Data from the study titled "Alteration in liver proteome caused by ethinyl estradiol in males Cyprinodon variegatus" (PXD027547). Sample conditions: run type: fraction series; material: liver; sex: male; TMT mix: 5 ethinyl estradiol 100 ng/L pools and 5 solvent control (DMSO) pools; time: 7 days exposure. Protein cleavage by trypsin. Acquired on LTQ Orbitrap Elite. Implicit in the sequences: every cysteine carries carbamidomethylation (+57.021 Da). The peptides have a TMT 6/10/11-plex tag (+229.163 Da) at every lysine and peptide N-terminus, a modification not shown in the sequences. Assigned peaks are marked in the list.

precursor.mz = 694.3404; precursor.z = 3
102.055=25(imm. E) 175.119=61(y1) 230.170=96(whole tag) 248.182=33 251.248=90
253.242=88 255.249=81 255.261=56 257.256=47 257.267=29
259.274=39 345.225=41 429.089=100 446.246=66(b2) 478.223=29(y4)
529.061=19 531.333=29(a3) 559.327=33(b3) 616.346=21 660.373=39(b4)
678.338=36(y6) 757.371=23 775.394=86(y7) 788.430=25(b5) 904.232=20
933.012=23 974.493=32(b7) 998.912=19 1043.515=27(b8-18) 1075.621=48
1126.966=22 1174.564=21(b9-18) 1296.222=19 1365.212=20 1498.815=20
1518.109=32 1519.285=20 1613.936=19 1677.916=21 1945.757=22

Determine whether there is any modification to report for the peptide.
Negative.

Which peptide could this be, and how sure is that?
1. ESLTQGESMNPSLSTDR | confident, 99%